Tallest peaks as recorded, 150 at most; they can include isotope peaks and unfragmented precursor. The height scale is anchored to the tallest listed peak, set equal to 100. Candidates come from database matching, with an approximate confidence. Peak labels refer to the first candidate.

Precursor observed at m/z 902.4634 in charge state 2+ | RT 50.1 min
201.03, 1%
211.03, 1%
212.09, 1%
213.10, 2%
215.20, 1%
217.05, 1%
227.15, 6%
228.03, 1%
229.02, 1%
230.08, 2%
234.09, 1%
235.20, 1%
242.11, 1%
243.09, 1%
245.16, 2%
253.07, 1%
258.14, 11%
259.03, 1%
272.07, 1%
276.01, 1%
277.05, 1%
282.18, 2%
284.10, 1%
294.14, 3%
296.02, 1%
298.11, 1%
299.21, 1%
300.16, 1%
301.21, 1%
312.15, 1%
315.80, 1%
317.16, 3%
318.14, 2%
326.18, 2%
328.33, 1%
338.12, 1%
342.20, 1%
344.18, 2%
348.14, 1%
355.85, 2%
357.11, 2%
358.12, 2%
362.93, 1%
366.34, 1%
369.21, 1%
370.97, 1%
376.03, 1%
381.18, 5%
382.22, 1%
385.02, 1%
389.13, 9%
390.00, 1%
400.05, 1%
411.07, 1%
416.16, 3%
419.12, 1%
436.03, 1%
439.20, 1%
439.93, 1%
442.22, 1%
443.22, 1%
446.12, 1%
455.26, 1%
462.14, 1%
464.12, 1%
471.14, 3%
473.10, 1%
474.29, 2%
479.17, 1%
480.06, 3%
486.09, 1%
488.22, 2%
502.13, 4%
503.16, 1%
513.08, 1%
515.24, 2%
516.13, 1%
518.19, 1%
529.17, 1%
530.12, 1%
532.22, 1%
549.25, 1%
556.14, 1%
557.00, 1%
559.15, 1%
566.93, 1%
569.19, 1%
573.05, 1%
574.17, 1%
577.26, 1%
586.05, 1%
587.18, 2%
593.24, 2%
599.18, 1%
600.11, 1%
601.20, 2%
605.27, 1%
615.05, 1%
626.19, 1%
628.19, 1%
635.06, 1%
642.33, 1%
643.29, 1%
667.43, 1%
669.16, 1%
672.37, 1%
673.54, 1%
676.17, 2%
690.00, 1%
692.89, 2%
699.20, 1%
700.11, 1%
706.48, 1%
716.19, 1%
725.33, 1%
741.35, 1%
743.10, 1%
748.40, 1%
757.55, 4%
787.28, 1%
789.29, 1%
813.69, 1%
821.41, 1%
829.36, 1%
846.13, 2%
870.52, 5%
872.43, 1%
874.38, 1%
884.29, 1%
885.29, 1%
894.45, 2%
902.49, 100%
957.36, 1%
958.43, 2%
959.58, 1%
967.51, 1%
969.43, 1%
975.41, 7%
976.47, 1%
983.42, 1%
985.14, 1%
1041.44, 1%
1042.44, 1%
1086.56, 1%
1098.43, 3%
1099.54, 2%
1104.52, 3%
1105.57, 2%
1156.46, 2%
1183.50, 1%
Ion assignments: y2 = 294.14, y3 = 381.18, y5 = 593.24, y6 = 706.48, y7 = 821.41, y8 = 958.43, y9 = 1105.57, y11^2 = 667.43, b2 = 227.15, b4 = 471.14, b8 = 983.42, b9 = 1098.43, y2-H2O = 276.01, b3-H2O = 338.12, a4 = 443.22, y3 isotope = 382.22, y8 isotope = 959.58, b9 isotope = 1099.54
Suggested sequence: ILEDLDFHDIIVSM[Oxidation]K
Chance of being right: 99%
Elemental formula: C81H130N18O26S; Bond coverage: 9 of 14; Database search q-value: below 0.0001; From protein: 4-hydroxy-3-methylbut-2-en-1-yl diphosphate synthase (flavodoxin) (ispG, P54482); Location: 167-181; Taxon: Bacillus subtilis; Order taken from the database: E3-D4, L5-D6, I11-V12, M14-K15

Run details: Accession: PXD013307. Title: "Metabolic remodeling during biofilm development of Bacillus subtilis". The sample was obtained from Bacillus subtilis subsp. subtilis NCIB 3610 = ATCC 6051 = DSM 10. Sample conditions: strain: NCIB 3610; material: pellicle biofilm cells; time: 28 h. Digestion protease: trypsin. Fragmentation | HCD. Fragment tolerance: 0.5 m/z.